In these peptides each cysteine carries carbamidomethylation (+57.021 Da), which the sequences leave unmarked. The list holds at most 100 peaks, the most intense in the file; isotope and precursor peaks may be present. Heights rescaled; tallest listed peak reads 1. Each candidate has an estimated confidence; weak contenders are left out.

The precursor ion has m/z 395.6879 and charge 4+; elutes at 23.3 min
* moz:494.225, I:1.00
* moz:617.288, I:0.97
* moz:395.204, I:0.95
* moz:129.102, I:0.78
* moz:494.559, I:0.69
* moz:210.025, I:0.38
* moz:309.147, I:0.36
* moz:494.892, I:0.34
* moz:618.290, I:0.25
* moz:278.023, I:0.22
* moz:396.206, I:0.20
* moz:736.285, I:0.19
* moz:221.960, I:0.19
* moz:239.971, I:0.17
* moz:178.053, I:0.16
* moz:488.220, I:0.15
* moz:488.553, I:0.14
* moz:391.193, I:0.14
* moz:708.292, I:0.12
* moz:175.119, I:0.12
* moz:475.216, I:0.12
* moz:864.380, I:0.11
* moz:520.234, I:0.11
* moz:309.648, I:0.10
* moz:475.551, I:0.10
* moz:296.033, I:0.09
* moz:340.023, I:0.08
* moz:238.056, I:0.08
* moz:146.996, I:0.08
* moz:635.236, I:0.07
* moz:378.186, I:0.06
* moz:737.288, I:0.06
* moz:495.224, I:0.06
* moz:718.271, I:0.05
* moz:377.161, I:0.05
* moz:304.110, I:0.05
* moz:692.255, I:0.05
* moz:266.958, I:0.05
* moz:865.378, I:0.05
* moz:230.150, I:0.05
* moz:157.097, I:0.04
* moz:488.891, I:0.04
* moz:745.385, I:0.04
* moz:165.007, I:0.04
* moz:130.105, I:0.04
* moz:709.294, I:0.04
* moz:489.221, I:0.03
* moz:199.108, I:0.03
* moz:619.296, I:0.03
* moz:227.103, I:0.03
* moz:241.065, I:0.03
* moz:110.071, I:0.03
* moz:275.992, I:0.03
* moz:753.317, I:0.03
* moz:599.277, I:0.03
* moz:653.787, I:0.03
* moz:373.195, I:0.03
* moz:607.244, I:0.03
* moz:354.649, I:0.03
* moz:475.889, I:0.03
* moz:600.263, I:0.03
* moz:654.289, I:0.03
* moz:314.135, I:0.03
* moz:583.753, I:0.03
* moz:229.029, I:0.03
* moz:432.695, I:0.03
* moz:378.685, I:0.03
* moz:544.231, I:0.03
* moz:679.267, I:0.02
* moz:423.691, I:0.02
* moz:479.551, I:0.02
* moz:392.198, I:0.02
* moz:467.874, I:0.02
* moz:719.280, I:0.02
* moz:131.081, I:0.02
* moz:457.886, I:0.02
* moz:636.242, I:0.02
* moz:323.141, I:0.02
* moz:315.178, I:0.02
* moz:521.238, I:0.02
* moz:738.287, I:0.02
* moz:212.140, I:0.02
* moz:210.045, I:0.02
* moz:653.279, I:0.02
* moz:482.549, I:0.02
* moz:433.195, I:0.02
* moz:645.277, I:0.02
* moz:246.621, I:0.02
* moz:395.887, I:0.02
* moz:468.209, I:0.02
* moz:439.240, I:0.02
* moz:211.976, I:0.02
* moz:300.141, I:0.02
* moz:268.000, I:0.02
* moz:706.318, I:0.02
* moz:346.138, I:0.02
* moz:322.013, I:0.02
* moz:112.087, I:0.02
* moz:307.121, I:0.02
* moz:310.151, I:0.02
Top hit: VGTRCCTKPESER
Est. probability: 0.99
Modified residues: only the fixed ones | Chemical formula: C61H106N22O23S2 | Mass error: -1.1 ppm | Matched intensity: 54% | Bonds covered: 8 of 12 | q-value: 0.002 | From protein: Albumin (ALB, P02769) | Residues: 456-468 | Species: Bos taurus | Precursor neutral mass: 1578.722 Da | Order not fixed by the main ion series: T3-R4, C5-T7, S11-E12
Interpreted peaks: y1 = 175.119 | y3 = 391.193 | y4 = 520.234 | y5 = 617.288 | y5++ = 309.147 | y6 = 745.385 | y6++ = 373.195 | y9++ = 583.753 | y11+++ = 475.216 | y12+++ = 494.225 | b2 = 157.097 | y5-H2O = 599.277 | y5-NH3 = 600.263 | y5-H2O++ = 300.141 | y10-NH3++ = 653.279 | a2 = 129.102 | a3 = 230.150 | int(PE-CO) = 199.108 | int(PE) = 227.103 | int(PES) = 314.135 | int(GTR) = 315.178 | Imm-R-NH3 = 112.087 | a2 M+1 = 130.105 | y5++ M+1 = 309.648 | y5++ M+2 = 310.151 | y3 M+1 = 392.198 | y11+++ M+1 = 475.551 | y11+++ M+2 = 475.889 | y12+++ M+1 = 494.559 | y12+++ M+2 = 494.892 | y12+++ M+3 = 495.224 | y4 M+1 = 521.238 | y5 M+1 = 618.290 | y5 M+2 = 619.296

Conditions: Species listed for the study: Homo sapiens and Mus musculus. Cleavage enzyme: trypsin. Which instrument? Q Exactive.